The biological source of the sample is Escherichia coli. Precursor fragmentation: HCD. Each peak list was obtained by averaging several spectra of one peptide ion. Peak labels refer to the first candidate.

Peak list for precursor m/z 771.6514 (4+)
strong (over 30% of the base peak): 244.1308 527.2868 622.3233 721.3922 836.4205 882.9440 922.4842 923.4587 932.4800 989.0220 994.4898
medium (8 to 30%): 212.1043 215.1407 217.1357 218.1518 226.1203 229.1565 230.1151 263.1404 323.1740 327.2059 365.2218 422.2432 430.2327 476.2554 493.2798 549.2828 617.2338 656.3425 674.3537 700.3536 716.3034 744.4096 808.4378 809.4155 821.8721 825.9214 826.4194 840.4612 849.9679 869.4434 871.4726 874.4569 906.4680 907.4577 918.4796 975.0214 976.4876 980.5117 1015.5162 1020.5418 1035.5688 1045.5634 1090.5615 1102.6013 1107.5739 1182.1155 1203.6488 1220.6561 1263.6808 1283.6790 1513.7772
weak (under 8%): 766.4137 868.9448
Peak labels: 218.1518 y2 | 365.2218 y3 | 493.2798 y4 | 622.3233 y5 | 721.3922 y6 | 836.4205 y7 | 923.4587 y8 | 994.4898 y9 | 1107.5739 y10 | 1220.6561 y11 | 808.4378 b6 | 922.4842 b7 | 1035.5688 b8 | 1263.6808 b10 | 1513.7772 b12 | 825.9214 b13++ | 882.9440 b14++ | 932.4800 b15++ | 989.0220 b16++ | 1045.5634 b17++ | 1182.1155 b20++ | 476.2554 y4-NH3 | 976.4876 y9-H2O | 980.5117 b16-NH3++ | 327.2059 int NVL | 826.4194 b13++ isotope
Interpretation: IFDRYLNLLDYSHNVLLASDVEQFAK
Reliability: secure, 99%
Other possibilities: none close
PTMs: none | Chemical formula: C142H215N35O42 | Matched intensity: 54% | Cleavages seen: 17 of 25 | Source protein: Tail-specific protease (prc, P23865) | Residues: 70-95 | Stretches of unproven order: I1-L6, L9-D10, Y11-S12, A25-K26